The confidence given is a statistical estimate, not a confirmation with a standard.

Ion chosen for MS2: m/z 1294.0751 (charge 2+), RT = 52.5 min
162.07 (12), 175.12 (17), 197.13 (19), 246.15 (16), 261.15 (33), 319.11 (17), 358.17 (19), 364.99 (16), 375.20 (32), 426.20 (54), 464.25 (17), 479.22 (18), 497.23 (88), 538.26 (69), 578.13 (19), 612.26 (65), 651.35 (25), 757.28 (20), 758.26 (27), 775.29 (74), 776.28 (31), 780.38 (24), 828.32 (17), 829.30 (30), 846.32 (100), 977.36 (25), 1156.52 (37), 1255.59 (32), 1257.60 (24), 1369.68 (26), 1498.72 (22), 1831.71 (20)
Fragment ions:
- 261.15: y_3
- 375.20: y_4
- 538.26: y_5
- 651.35: y_6
- 780.38: y_7
- 1156.52: y_10
- 1255.59: y_11
- 775.29: b_7
- 846.32: b_8
- 977.36: b_9
- 358.17: y_4-NH3
- 757.28: b_7-H2O
- 758.26: b_7-NH3
- 828.32: b_8-H2O
- 829.30: b_8-NH3
Sequence: (ac)-LGDNADM(ox)AMIELVDFNELYNGGK (prob. 0.35)
Measured neutral mass: 2586.136 Da

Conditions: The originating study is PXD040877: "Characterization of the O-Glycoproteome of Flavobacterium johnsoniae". The sample material stems from Flavobacterium johnsoniae UW101. Recorded for this sample: strain: UW101; material: soluble fraction; extract: SDS-PAGE gel bands, trypsin digest. Digestion enzyme: trypsin. Instrument used: Orbitrap Fusion Lumos.